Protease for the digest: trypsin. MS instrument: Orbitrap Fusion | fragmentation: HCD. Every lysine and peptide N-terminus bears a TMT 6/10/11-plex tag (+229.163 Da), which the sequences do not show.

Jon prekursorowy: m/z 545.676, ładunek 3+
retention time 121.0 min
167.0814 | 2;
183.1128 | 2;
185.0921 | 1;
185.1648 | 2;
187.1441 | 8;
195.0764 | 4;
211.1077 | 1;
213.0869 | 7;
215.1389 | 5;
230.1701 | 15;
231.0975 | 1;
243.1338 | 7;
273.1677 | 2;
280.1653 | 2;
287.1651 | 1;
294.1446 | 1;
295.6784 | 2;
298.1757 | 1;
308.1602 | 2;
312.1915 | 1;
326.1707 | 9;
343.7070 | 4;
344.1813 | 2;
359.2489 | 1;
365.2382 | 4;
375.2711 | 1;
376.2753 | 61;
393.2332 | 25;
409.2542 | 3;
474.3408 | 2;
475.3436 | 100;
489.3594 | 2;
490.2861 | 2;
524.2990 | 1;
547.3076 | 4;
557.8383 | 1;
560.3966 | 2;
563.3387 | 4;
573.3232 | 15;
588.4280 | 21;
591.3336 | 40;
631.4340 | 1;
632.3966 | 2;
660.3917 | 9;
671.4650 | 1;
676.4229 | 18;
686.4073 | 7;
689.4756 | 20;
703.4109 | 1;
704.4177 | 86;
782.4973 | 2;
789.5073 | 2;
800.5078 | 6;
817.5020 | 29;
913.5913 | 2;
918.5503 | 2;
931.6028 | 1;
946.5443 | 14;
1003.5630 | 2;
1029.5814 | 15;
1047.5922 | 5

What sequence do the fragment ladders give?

The precursor is at m/z 545.676, its charge is 3+, and its neutral mass is 1634.006 Da.

Take water plus a proton (19.018) as the start and read the y series from the C-terminus:
y1 376.2753: +357.2575 = K(+229.16)
y2 475.3436: +99.0683 = V
y3 588.4280: +113.0844 = L/I
y4 689.4756: +101.0476 = T
y6 931.6028: +242.1272 = a gap that may be E + L/I (this step gives no order)
What is left from the last y ion to MH+: 703.41 = unidentified residues

b series (read from the N-terminus; start 1.007, a proton):
b1 393.2332: +392.2259 = Y with the terminal +229.16
b2 490.2861: +97.0529 = P
b3 591.3336: +101.0475 = T
b4 704.4177: +113.0841 = L/I
b5 817.5020: +113.0843 = L/I
b6 946.5443: +129.0423 = E
b7 1047.5922: +101.0479 = T
Delta (MH+ - H2O - last b): 569.41 = unidentified residues

The peptide comes out as YPTILETLVK, calculated mass 1634.006 Da. These steps cannot tell L from I.

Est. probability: 0.99
Fragment annotation:
y2: 475.34
b4: 704.42
y1: 376.28
b3: 591.33
b5: 817.50
b1: 393.23
y3: 588.43
y4: 689.48
a4: 676.42
tag ion: 230.17
b3-H2O: 573.32
b7-H2O: 1029.58
b6: 946.54
int. LET-H2O: 326.17
int. TI-CO: 187.14
int. LE: 243.13
int. ET-H2O: 213.09
b4-H2O: 686.41
y5-H2O: 800.51
b7: 1047.59
int. TI: 215.14
a1: 365.24
a3: 563.34
a5: 789.51
y6-H2O: 913.59
b2: 490.29
a6: 918.55
int. LET: 344.18
y6: 931.60
int. ET: 231.10
y1-NH3: 359.25
int. PTI: 312.19
y4-H2O: 671.47